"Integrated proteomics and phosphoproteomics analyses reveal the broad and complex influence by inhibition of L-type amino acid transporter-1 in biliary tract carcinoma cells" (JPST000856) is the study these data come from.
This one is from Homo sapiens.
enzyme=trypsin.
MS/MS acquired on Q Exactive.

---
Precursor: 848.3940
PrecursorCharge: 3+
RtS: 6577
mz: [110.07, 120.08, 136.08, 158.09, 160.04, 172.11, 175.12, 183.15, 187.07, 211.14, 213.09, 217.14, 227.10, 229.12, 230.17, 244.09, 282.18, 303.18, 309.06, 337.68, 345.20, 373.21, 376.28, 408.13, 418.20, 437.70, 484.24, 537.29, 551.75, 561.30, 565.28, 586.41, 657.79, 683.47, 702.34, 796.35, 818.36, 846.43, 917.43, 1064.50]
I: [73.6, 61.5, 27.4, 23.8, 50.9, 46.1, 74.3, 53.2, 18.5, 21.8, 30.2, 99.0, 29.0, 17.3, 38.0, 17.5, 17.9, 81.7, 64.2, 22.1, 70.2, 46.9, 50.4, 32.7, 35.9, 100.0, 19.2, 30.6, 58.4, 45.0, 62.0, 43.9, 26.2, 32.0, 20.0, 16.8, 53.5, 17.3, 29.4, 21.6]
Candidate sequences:
- (+229.16)-N(+0.98)GYHGDLNETFFVGEVDDGAR selected as M+1 (55%)
- (+229.16)-N(+0.98)GYHGDLN(+0.98)ETFFVGEVDDGAR (35%)
From protein: Methionine aminopeptidase 1 (METAP1, P53582)
Protein positions: 226-246
Observed mass: 2542.160 Da (M+1 peak)
Peak labels for the leading candidate:
immonium H 110.07
immonium F 120.08
immonium Y 136.08
y1-NH3 158.09
y1 175.12
int(GE) 187.07
int(DL) 229.12
cleaved tag 230.17
int(NE) 244.09
y3 303.18
b1 345.20
y4 418.20
b6++ 437.70
a3 537.29
b3 565.28
b10-NH3++ 657.79
b4 702.34
y8 818.36
y9 917.43
y10 1064.50